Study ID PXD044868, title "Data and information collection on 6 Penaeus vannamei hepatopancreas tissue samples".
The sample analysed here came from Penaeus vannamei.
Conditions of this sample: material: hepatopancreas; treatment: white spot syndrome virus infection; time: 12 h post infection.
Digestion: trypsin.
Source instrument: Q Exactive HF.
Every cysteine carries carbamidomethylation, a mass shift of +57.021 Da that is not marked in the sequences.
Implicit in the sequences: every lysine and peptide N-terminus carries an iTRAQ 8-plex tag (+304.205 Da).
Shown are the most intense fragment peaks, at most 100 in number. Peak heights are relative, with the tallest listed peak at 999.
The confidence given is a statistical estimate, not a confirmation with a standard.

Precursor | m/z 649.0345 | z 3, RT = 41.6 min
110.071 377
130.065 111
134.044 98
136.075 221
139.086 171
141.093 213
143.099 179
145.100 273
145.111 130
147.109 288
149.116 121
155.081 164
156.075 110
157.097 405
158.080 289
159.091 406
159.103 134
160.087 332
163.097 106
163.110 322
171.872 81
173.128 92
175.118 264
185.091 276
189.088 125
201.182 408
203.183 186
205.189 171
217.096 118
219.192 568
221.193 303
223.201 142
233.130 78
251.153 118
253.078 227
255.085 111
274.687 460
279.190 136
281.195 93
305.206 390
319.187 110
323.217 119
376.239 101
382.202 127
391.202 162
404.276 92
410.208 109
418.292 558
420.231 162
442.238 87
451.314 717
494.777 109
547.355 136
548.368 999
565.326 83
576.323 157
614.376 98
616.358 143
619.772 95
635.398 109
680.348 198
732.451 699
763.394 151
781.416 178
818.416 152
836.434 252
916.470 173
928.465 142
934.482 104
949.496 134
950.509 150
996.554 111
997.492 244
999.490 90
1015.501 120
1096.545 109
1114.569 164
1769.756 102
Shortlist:
1. IM[Oxidation]N[Deamidated]TFSVVPSPK (0.99)
Modified residues: oxidation on M2 and deamidation on N3
Share of listed intensity explained: 30%
Cleavages seen: 10 of 11
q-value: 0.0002
Neutral mass: 1944.082 Da
Fragment assignments: 274.687 -> y2(2+); 418.292 -> b1; 451.314 -> y1; 548.368 -> y2; 565.326 -> b2; 616.358 -> b3-64; 635.398 -> y3; 680.348 -> b3; 732.451 -> y4; 763.394 -> b4-18; 928.465 -> b5; 997.492 -> b6-18; 1015.501 -> b6; 1096.545 -> b7-18; 1114.569 -> b7